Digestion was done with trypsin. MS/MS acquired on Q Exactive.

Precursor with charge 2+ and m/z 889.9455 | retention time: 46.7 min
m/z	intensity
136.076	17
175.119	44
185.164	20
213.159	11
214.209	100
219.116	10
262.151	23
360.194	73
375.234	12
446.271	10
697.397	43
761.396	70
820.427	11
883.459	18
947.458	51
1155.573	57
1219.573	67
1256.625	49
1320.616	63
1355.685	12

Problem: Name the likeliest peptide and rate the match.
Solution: {"VLM(+15.99)VTGSQGEPM(+15.99)AALSR": "99%"}

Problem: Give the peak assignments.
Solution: y1 (175.119), a2 (185.164), b2 (213.159), y2 (262.151), b3 (360.194), y3 (375.234), y4 (446.271), y7-CH4SO (697.397), y7 (761.396), y9-CH4SO (883.459), y9 (947.458), y12-CH4SO (1155.573), y12 (1219.573), y13-CH4SO (1256.625), y13 (1320.616), y14-CH4SO (1355.685)

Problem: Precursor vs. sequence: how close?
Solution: Expected m/z 889.9424; deviation +3.5 ppm.

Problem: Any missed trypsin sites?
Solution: The peptide contains none.

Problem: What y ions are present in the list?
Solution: y1, y2, y3, y4, y7, y9, y12 and y13.

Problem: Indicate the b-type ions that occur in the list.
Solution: b2 and b3.